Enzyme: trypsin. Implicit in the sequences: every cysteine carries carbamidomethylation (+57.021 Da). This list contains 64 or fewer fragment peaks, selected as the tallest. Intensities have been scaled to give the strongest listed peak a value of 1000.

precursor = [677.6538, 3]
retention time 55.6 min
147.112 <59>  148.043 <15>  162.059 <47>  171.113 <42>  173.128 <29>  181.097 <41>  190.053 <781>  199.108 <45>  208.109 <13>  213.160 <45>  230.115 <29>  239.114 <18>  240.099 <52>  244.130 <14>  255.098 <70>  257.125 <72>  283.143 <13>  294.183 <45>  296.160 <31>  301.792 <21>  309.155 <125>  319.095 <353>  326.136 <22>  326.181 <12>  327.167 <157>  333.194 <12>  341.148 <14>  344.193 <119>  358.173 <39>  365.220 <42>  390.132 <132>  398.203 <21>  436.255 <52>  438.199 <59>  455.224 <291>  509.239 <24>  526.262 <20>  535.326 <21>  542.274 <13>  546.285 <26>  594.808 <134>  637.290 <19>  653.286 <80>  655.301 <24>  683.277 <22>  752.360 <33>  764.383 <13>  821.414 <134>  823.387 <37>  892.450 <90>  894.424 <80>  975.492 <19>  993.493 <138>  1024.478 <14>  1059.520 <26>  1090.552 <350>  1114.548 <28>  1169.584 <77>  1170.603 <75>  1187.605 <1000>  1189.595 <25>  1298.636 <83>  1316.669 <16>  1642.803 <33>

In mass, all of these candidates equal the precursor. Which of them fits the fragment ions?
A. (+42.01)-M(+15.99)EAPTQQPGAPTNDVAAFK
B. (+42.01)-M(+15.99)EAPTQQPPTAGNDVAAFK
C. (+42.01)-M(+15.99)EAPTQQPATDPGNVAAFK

(+42.01)-M(+15.99)EAPTQQPPTAGNDVAAFK, candidate B. Matched b and y ions stand at 12 for A, 14 for B and 11 for C.

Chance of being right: 99%
Annotated peaks: 147.11 -> y1, 162.06 -> a1, 171.11 -> internal VA, 181.10 -> internal PT-H2O, 190.05 -> b1, 199.11 -> internal PT, 230.12 -> internal TQ, 255.10 -> b2-CH4SO, 257.13 -> internal QQ, 294.18 -> y2, 296.16 -> internal PPT, 309.16 -> internal PTQ-H2O, 319.10 -> b2, 326.14 -> b3-CH4SO, 327.17 -> internal PTQ, 358.17 -> internal TQQ, 365.22 -> y3, 390.13 -> b3, 398.20 -> internal APTQ, 436.26 -> y4, 455.22 -> internal PTQQ, 535.33 -> y5, 764.38 -> y7, 821.41 -> y8, 892.45 -> y9, 975.49 -> y10-H2O, 993.49 -> y10, 1090.55 -> y11, 1169.58 -> y12-H2O, 1187.61 -> y12, 1298.64 -> y13-NH3